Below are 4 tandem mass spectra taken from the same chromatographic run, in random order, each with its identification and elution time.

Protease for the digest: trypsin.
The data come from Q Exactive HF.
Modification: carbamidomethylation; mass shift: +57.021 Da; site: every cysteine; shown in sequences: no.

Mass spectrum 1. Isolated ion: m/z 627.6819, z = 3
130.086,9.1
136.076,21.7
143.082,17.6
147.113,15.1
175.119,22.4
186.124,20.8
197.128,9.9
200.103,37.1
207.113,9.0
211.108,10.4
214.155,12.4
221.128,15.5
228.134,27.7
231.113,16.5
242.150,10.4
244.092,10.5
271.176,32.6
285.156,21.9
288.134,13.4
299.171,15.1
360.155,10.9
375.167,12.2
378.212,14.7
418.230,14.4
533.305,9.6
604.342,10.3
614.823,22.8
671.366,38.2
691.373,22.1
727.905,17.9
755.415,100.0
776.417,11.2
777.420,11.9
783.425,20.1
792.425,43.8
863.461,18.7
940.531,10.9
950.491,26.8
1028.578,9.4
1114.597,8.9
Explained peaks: {"175.119": "y1", "755.415": "y8", "378.212": "y8++", "940.531": "y10", "1114.597": "y12", "614.823": "y13++", "671.366": "y14++", "727.905": "y15++", "143.082": "b2", "200.103": "b3", "299.171": "b4", "271.176": "y2-NH3", "783.425": "y16-NH3++", "186.124": "GK internal", "214.155": "QI-CO internal", "228.134": "VQ internal", "242.150": "QI internal", "285.156": "GVQ internal"}
Match: AAGVQILNSSGKPGAGANIR
Probability: 99%
RT (min): 25.8

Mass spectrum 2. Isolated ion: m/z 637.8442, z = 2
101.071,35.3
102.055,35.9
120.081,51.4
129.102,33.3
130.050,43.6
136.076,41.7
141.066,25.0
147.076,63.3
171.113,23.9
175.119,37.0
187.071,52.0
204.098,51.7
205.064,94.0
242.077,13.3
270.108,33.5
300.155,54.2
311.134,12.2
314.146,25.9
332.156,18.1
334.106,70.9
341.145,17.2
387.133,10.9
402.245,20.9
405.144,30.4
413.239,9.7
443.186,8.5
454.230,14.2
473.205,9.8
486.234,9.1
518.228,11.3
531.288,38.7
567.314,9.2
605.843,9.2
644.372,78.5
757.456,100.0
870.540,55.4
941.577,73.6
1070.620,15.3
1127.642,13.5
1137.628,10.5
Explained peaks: {"175.119": "y1", "402.245": "y3", "531.288": "y4", "644.372": "y5", "757.456": "y6", "870.540": "y7", "941.577": "y8", "1070.620": "y9", "1127.642": "y10", "205.064": "b2", "334.106": "b3", "405.144": "b4", "518.228": "b5", "141.066": "b2-CH4SO", "270.108": "b3-CH4SO", "341.145": "b4-CH4SO", "387.133": "b4-H2O", "454.230": "b5-CH4SO", "567.314": "b6-CH4SO", "605.843": "precursor-CH4SO++", "187.071": "GE internal", "102.055": "imm(E)"}
Match: M(+15.99)GEALLLENLR
Probability: 99%
RT (min): 51.7

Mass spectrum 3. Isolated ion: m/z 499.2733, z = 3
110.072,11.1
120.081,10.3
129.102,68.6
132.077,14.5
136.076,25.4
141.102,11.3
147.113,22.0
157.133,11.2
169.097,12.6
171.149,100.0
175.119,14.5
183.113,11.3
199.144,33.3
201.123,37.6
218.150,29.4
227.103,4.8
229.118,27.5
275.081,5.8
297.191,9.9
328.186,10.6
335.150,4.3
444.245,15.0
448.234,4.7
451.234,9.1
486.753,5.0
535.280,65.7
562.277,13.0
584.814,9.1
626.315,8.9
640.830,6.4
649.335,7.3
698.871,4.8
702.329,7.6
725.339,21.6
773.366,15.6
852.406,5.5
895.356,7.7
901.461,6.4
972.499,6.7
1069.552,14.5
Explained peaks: {"147.113": "y1", "218.150": "y2", "444.245": "y4", "702.329": "y6", "773.366": "y7", "901.461": "y8", "451.234": "y8++", "972.499": "y9", "486.753": "y9++", "1069.552": "y10", "535.280": "y10++", "584.814": "y11++", "649.335": "y12++", "698.871": "y13++", "199.144": "b2", "328.186": "b3", "129.102": "y1-H2O", "201.123": "y2-NH3", "171.149": "a2", "141.102": "PA-CO internal", "169.097": "PA internal", "227.103": "EP internal", "229.118": "VE internal", "297.191": "PAK internal", "626.315": "PAKAEE internal"}
Match: VVEVPAKAEEPEAK
Probability: 99%
RT (min): 17.4

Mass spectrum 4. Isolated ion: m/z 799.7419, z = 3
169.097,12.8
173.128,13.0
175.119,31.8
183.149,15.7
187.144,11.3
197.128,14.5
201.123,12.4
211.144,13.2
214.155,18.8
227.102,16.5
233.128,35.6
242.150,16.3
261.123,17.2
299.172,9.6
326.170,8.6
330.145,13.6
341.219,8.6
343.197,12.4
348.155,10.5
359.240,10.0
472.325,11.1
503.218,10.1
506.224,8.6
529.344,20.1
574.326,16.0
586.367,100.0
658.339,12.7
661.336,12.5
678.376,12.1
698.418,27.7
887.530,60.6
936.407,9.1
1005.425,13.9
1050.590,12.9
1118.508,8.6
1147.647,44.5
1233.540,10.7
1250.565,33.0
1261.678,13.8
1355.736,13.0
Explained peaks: {"175.119": "y1", "359.240": "y3", "472.325": "y4", "529.344": "y5", "586.367": "y6", "887.530": "y9", "1050.590": "y10", "1147.647": "y11", "574.326": "y11++", "1261.678": "y12", "506.224": "b5", "936.407": "b9", "1250.565": "b12", "1005.425": "b10-H2O", "1118.508": "b11-H2O", "1233.540": "b12-NH3", "173.128": "SI-CO internal", "201.123": "SI internal", "233.128": "PY-CO internal", "242.150": "GLA internal", "261.123": "PY internal", "299.172": "GGLA internal", "330.145": "PYS-H2O internal", "341.219": "LGGL internal", "348.155": "PYS internal"}
Match: VGYGETSNQSINPYSTLGGLAIR
Probability: 99%
RT (min): 63.2